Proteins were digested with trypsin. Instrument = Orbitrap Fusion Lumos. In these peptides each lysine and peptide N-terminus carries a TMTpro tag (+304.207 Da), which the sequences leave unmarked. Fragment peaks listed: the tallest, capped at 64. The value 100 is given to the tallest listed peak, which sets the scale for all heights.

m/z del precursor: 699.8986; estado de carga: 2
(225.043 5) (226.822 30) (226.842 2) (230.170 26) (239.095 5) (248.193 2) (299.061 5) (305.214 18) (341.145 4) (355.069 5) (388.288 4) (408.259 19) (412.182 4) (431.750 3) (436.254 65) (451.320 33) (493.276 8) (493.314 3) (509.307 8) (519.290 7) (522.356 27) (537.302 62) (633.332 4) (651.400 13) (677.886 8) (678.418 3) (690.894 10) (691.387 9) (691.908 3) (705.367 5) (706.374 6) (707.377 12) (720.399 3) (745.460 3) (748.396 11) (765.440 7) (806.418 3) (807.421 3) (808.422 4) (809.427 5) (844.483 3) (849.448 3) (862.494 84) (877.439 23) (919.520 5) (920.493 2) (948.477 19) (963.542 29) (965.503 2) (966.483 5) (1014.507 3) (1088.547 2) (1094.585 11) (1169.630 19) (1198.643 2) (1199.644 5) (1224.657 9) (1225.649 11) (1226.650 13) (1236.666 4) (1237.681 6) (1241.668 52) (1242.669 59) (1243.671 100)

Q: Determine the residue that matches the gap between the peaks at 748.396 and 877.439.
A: Measured gap 129.043 versus residue mass 129.043: a match to glutamate (E).

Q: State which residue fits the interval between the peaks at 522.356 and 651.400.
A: Spacing 129.044 -> glutamate (E), residue mass 129.043.

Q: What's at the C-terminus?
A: K (lysine).

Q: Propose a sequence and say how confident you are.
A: MTPNEAK, secure, 99%

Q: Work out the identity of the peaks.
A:
mz,ion
451.320,y1
522.356,y2
651.400,y3
765.440,y4
862.494,y5
431.750,y5++
963.542,y6
436.254,b1
537.302,b2
748.396,b4
877.439,b5
948.477,b6
844.483,y5-H2O
519.290,b2-H2O
408.259,a1
509.307,a2
720.399,a4
849.448,a5
690.894,p-H2O++
691.387,p-NH3++
341.145,int PNE
412.182,int PNEA
305.214,whole tag

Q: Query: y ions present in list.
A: y1, y2, y3, y4, y5 and y6.